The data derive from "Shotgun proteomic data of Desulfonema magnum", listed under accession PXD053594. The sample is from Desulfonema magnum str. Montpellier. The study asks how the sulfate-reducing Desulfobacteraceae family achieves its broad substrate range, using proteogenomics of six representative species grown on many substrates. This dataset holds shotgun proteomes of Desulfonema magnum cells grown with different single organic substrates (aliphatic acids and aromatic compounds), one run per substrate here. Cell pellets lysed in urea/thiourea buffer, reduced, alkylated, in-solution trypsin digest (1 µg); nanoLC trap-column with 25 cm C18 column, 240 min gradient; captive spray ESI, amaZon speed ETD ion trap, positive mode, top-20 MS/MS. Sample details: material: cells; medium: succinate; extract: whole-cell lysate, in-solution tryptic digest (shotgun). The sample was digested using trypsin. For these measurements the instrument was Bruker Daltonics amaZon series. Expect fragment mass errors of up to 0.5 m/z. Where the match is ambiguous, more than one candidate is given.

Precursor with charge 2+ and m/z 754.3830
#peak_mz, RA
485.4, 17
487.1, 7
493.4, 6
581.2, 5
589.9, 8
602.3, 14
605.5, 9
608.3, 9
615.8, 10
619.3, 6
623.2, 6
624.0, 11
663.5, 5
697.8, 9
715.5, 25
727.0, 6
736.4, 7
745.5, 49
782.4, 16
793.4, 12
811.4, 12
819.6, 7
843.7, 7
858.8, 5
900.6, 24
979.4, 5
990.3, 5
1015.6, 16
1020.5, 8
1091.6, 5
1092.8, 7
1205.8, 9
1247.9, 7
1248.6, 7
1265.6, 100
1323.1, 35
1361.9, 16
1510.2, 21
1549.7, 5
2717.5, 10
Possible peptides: {"IEYSDGQLDALGVK": 0.99}
Calculated monoisotopic mass: 1506.7566 Da
Mass error: -3.4 ppm
Explained intensity: 59%
Bonds covered: 11 of 13
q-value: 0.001
Protein's organism: Desulfonema magnum
Precursor neutral mass: 1506.751 Da
Order not shown by the fragments: Y3-S4, G12-V13
Labelled peaks: [(487.1, "y5"), (493.4, "b4"), (602.3, "y6"), (608.3, "b5"), (697.8, "y13++"), (715.5, "y7"), (745.5, "precursor-H2O++"), (793.4, "b7"), (843.7, "y8"), (900.6, "y9"), (1015.6, "y10"), (1092.8, "b10"), (1205.8, "b11"), (1247.9, "y12-H2O"), (1248.6, "y12-NH3"), (1265.6, "y12"), (1361.9, "b13")]